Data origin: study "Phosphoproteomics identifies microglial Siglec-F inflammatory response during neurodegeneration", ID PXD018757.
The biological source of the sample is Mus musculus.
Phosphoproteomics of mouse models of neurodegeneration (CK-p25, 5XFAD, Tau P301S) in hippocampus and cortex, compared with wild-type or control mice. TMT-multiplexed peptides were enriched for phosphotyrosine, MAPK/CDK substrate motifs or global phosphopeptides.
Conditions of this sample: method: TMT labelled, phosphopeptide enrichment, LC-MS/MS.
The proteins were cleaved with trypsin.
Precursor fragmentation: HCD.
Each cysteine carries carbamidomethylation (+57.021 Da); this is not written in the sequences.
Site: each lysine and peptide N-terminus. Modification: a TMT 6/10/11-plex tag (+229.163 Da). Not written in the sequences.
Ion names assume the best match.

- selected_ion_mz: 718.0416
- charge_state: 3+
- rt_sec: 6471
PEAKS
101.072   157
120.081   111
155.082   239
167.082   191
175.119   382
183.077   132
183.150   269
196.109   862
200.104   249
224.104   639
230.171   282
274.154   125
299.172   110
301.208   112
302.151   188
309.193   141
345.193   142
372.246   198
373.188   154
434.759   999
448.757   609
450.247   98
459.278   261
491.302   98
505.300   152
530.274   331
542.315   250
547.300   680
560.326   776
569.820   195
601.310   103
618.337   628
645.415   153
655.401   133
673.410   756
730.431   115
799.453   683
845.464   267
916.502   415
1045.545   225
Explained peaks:
  175.119 y1 +R
  450.247 y4 +GFA
  547.300 y5 +P
  274.154 y5(2+)
  618.337 y6 +A
  845.464 y8 +QV
  916.502 y9 +A
  1045.545 y10 +E
  301.208 b1 +A
  372.246 b2 +A
  459.278 b3 +S
  560.326 b4 +T
  673.410 b5 +L
  730.431 b6 +G
  530.274 y5-NH3
  601.310 y6-NH3
  542.315 b4-H2O
  655.401 b5-H2O
  799.453 b7-H3PO4
  645.415 a5
  155.082 int. PG
  200.104 int. AQ
  299.172 int. AQV
  302.151 int. PGF
  373.188 int. APGF
  101.072 imm Q
  120.081 imm F
  230.171 tag ion
First choice: AASTLGS[Phospho]PLEAQVAPGFAR - 99%
Elemental formula: C89[13C]4H152N24[15N]O31P; Calculated mass: 2151.0928 Da; Precursor mass error: +4.7 ppm; Backbone bonds with an ion: 13 of 18; From protein: Brain-enriched guanylate kinase-associated protein (Begain, Q68EF6); Protein's organism: Mus musculus; Neutral mass: 2151.103 Da